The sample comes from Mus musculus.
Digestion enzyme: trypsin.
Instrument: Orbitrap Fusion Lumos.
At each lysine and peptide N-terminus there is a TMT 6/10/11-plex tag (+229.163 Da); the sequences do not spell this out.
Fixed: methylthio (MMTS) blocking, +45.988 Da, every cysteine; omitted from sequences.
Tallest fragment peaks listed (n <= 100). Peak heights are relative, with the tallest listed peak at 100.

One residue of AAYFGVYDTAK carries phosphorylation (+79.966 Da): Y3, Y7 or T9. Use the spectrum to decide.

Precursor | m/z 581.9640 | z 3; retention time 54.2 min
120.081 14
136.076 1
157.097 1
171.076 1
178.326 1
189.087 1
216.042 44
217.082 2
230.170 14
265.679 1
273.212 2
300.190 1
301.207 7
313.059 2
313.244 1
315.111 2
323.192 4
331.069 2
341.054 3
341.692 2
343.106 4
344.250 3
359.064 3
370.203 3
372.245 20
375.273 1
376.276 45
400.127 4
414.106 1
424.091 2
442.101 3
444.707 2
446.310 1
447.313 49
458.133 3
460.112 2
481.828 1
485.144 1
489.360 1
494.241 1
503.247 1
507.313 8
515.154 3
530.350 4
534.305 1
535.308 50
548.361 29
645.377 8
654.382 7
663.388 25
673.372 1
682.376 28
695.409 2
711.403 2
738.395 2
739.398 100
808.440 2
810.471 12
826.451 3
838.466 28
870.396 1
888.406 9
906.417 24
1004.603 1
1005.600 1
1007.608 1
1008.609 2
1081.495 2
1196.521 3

The modification must be on Y7, not on T9, to fit y3 at 548.361, y4 at 663.388 and b8 at 1196.521. Localization to Y7 is in line with b3 at 535.308, b4 at 682.376 and b5 at 739.398; localization to Y3 is not. The position is Y7, as in AAYFGVY[Phospho]DTAK.

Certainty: 0.99
Ion assignments: 120.081 imm(F) | 136.076 imm(Y) | 157.097 GV internal | 189.087 DT-CO internal | 216.042 imm(Y(ph)) | 217.082 DT internal | 230.170 cleaved tag | 265.679 y3-H2O++ | 273.212 a1 | 301.207 b1 | 315.111 VY[Phospho]-CO internal | 323.192 y4-H2O++ | 331.069 Y[Phospho]D-CO internal | 343.106 VY[Phospho] internal | 344.250 a2 | 359.064 Y[Phospho]D internal | 372.245 b2 | 376.276 y1 | 400.127 GVY[Phospho] internal | 442.101 Y[Phospho]DT-H2O internal | 444.707 y5-H2O++ | 447.313 y2 | 458.133 VY[Phospho]D internal | 460.112 Y[Phospho]DT internal | 494.241 y6-H2O++ | 503.247 y6++ | 507.313 a3 | 515.154 GVY[Phospho]D internal | 530.350 y3-H2O | 535.308 b3 | 548.361 y3 | 645.377 y4-H2O | 654.382 a4 | 663.388 y4 | 682.376 b4 | 711.403 a5 | 739.398 b5 | 810.471 a6 | 838.466 b6 | 888.406 y5-H2O | 906.417 y5 | 1081.495 b7 | 1196.521 b8